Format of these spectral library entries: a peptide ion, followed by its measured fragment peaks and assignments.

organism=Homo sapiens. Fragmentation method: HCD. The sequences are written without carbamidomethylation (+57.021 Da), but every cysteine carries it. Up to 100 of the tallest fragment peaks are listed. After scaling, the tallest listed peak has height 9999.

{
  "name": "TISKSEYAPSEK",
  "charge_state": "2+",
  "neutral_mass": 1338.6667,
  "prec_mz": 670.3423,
  "peak_list": [[129.102,7172,"y1-H2O+"],[130.086,1122,"y1-NH3+"],[133.043,249],[136.076,973,"Y immonium"],[143.118,350],[145.097,488],[147.113,1826,"y1+"],[154.123,707],[157.098,337,"internal-PS-CO"],[167.082,375,"internal-PS-H2O"],[169.097,309,"internal-AP"],[169.134,357],[171.113,359],[172.134,2597],[175.119,1097],[182.118,731],[185.093,319,"internal-PS"],[187.144,9999,"a2+"],[198.124,610,"internal-SK-H2O"],[199.071,251,"internal-SE-H2O"],[199.108,310],[200.140,265],[201.124,369,"internal-IS"],[214.119,328],[215.139,4216,"b2+"],[216.135,3855,"internal-SK"],[217.082,246,"internal-SE"],[218.150,275],[226.119,265],[230.114,249],[230.151,260],[235.108,278,"internal-YA"],[239.139,467],[240.135,570],[244.130,315],[244.166,596],[256.130,240,"internal-APS"],[257.150,731],[258.145,976,"y2-H2O+"],[260.197,442],[272.173,328],[276.156,731,"y2+"],[285.156,287],[291.065,301],[296.125,617,"internal-PSE-H2O"],[297.156,244],[302.172,418,"b3+"],[310.176,402],[314.135,660,"internal-PSE"],[328.186,503],[332.146,363],[341.183,319],[345.178,243,"y3-H2O+"],[363.188,750,"y3+"],[367.198,885],[380.145,490,"internal-SEY"],[385.173,321,"internal-APSE"],[385.208,2883],[387.189,282],[425.251,790],[428.250,636],[435.203,257],[442.231,903,"y4-H2O+"],[442.276,451],[451.182,712,"internal-SEYA"],[456.246,4541],[456.294,347],[460.240,6332,"y4+"],[466.279,254],[469.267,254],[517.300,289,"b5+"],[519.760,570,"y9++"],[531.278,1907,"y5+"],[555.362,2091],[562.263,808],[563.275,570,"y10++"],[571.321,1291],[579.281,307],[595.275,255],[637.833,239],[638.318,347],[638.810,259],[648.302,328],[666.310,886],[694.341,981,"y6+"],[749.381,312],[750.384,335],[794.394,312],[805.376,316,"y7-H2O+"],[823.385,1045,"y7+"],[850.482,242],[880.442,415,"b8+"],[892.408,361,"y8-H2O+"],[910.415,3996,"y8+"],[940.455,275],[979.443,263],[1038.508,746,"y9+"],[1078.416,252],[1125.543,2566,"y10+"],[1167.567,246]]
}
How sure: 99%

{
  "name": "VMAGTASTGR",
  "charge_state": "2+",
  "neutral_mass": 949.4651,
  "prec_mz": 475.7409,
  "peak_list": [[110.097,445],[155.118,6528],[175.090,163],[175.119,368,"y1+"],[203.122,7406,"a2+"],[207.024,112],[214.090,190],[231.117,4008,"b2+"],[232.141,157,"y2+"],[295.103,101],[302.154,515,"b3+"],[333.190,128,"y3+"],[343.142,105],[369.123,102],[391.059,217],[420.222,1276,"y4+"],[442.213,124,"b5-H2O+"],[491.259,1601,"y5+"],[531.271,106],[592.308,796,"y6+"],[593.305,135],[631.319,209,"y7-H2O+"],[649.328,3386,"y7+"],[678.344,124],[702.356,1561,"y8-H2O+"],[720.366,9999,"y8+"],[851.411,453,"y9+"]]
}
How sure: 99%

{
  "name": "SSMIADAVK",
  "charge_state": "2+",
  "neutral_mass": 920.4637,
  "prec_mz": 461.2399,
  "peak_list": [[110.072,144],[120.081,514],[129.066,1337],[129.103,1015,"y1-H2O+"],[130.087,692,"y1-NH3+"],[143.082,736],[143.118,133],[147.077,3757,"a2+"],[147.113,1554,"y1+"],[149.045,112],[157.061,350,"b2-H2O+"],[159.113,275],[167.056,388],[172.116,291],[175.072,3076,"b2+"],[185.129,101,"internal-IA"],[187.072,307,"internal-AD"],[191.085,990,"internal-SM-CO"],[217.137,2435,"internal-MI-CO"],[217.158,109],[219.081,644,"internal-SM"],[225.043,224],[233.165,132],[239.094,104],[240.098,110],[245.132,851,"internal-MI"],[246.182,1104,"y2+"],[258.109,1307,"internal-ADA"],[260.107,130],[261.090,127],[278.117,301,"a3+"],[286.140,230,"internal-DAV"],[288.102,2654,"b3-H2O+"],[299.062,229],[300.156,768,"internal-IAD"],[301.060,107],[306.112,986,"b3+"],[311.173,118],[317.219,1852,"y3+"],[329.182,580],[341.017,263],[343.199,240],[350.207,139],[355.070,257],[357.178,1049,"internal-ADAV"],[359.029,3527],[365.695,105,"y7-NH3++"],[371.194,1186,"internal-IADA"],[374.208,557,"y7++"],[385.525,106],[389.149,241],[399.226,230],[429.090,1931],[431.198,362,"internal-MIAD"],[432.248,1443,"y4+"],[442.267,524],[445.122,310],[452.234,443,"p-H2O++"],[470.263,766],[474.240,241],[488.217,217],[502.234,762],[503.284,8495,"y5+"],[531.290,121],[540.318,107],[601.297,166],[616.368,9999,"y6+"],[659.298,125],[747.408,6147,"y7+"],[816.428,138,"y8-H2O+"],[834.441,1034,"y8+"],[844.424,213]]
}
How sure: 99%